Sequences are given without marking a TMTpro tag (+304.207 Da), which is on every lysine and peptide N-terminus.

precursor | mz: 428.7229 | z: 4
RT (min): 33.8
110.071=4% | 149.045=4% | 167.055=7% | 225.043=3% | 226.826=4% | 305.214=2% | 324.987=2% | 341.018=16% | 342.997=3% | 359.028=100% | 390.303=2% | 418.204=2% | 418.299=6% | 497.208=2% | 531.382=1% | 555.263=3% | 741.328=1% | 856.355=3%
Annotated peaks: b(1) 418.30, immonium H 110.07, y(7) 856.36, y(4) 555.26, a(1) 390.30, y(3) 418.20, y(8)++ 497.21, tag ion 305.21, b(2) 531.38, y(6) 741.33
Candidates, best first:
1. IISTHDADHNER - 90%
Theoretical neutral mass: 1710.8610 Da | Share of listed intensity explained: 16% | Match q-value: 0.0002 | Measured neutral mass: 1710.862 Da

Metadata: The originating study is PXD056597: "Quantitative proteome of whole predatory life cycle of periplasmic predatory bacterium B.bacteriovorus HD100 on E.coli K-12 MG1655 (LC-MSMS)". Origin (species): Bdellovibrio bacteriovorus HD100. Recorded for this sample: strain: HD100 and K-12 MG1655; material: cell pellet; genotype: wild type; medium: Ca/HEPES buffer. The proteins underwent trypsin digestion. The data come from Orbitrap Fusion Lumos.